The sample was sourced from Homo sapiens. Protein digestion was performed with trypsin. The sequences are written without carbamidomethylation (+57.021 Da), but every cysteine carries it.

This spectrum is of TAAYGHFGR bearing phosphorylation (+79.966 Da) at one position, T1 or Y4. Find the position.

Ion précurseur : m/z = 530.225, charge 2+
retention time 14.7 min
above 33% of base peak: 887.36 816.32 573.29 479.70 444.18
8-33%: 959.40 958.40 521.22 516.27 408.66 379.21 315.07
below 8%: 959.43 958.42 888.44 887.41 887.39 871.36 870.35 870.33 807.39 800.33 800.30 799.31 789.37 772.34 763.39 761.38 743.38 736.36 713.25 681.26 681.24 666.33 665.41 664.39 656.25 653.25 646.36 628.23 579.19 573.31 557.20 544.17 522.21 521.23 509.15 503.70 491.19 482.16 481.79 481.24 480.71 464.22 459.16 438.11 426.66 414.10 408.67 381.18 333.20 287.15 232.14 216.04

When tested against y7^2+ at 444.18, y6 at 816.32 and y7 at 887.36, the placement at Y4 holds and the placement at T1 does not. Y4 bears the modification, and the peptide is TAAY[Phospho]GHFGR.

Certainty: 99%
Peak annotations:
216.04  imm Y(ph)
232.14  y2
287.15  y5^2+
379.21  y3
408.66  y6^2+
438.11  int Y[Phospho]GH
444.18  y7^2+
479.70  y8^2+
481.24  p-98^2+
509.15  int AY[Phospho]GH
516.27  y4
521.22  p-18^2+
544.17  b5
573.29  y5
653.25  a6
681.24  b6
816.32  y6
870.33  y7-17
887.36  y7
958.40  y8
959.40  y8 M+1